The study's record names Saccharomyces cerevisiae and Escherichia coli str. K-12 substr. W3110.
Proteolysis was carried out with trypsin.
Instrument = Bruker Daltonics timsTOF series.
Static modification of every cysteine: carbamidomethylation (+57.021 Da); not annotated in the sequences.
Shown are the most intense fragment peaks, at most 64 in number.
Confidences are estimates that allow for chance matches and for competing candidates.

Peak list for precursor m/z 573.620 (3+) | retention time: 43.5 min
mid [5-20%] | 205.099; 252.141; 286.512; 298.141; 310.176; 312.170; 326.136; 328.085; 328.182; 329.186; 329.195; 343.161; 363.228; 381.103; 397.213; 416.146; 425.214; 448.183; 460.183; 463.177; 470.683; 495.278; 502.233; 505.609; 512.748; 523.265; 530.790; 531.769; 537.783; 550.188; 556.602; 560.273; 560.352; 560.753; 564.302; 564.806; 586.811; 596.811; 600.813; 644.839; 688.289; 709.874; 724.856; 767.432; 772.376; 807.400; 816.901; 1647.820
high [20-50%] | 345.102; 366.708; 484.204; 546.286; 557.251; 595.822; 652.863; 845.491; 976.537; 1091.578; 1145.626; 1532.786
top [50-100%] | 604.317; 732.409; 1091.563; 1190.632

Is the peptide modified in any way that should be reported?
Negative.

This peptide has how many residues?
Residue count: 15.

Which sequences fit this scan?
1. ADNDLVDMIKQFGPR (prob. 99%)

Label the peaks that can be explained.
1091.563 is y9, 604.317 is y5, 1190.632 is y10, 732.409 is y6, 976.537 is y8, 845.491 is y7, 1532.786 is y13, 595.822 is y10^2+, 546.286 is y9^2+, 366.708 is y6^2+, 345.102 is int. DND, 1647.820 is y14, 329.195 is y3, 343.161 is int. NDL, 709.874 is y12^2+, 416.146 is b4, 537.783 is y9-NH3^2+, 312.170 is y3-NH3, 586.811 is y10-H2O^2+

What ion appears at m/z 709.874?
m/z 709.874 corresponds to y12^2+, i.e. the last 12 residues (DLVDMIKQFGPR), charge 2+.